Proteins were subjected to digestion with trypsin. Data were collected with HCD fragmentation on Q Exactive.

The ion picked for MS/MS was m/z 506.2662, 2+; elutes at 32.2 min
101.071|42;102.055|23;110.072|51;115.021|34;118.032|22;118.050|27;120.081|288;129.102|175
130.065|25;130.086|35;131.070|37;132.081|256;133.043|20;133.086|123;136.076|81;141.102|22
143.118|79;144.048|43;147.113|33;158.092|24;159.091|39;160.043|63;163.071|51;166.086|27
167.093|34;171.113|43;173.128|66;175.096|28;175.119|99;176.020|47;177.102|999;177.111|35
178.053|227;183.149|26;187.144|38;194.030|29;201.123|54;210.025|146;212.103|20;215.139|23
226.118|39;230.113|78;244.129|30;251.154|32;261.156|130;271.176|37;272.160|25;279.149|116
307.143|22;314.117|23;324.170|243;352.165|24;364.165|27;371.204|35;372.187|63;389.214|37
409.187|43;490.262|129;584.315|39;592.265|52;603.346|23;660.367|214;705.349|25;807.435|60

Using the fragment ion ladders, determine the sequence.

Precursor: m/z 506.2662; charge: 2+; neutral mass: 1010.518 Da.

y ladder, read from the C-terminal end, beginning with water plus a proton (19.018):
y1 147.113: +128.095 = K
y2 261.156: +114.043 = N
y3 389.214: +128.058 = Q
y4 490.262: +101.048 = T
y5 603.346: +113.084 = L/I
y6 660.367: +57.021 = G
y7 807.435: +147.068 = F
From the last y ion to the whole peptide (MH+): 204.09 = F with the terminal +57.02

b-ion ladder, read starting at the N-terminus, from a single proton (1.007):
b? 352.165: +351.158 = an open gap
b? 409.187: +57.022 = G

The match is [Carbamidomethyl]-FFGITQNK (calculated mass 1010.519 Da). The mass differences alone cannot distinguish L from I.

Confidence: probable, 90%
Matched peaks:
177.102	a1
120.081	immonium F
324.170	a2
660.367	y6
129.102	y1-H2O
261.156	y2
490.262	y4
143.118	GI-CO internal
230.113	TQ internal
372.187	y3-NH3
807.435	y7
409.187	b3
171.113	GI internal
101.071	immonium Q
187.144	IT-CO internal
389.214	y3
371.204	y3-H2O
130.086	y1-NH3
147.113	y1
244.129	y2-NH3
272.160	GIT internal
352.165	b2
603.346	y5
215.139	IT internal
212.103	TQ-H2O internal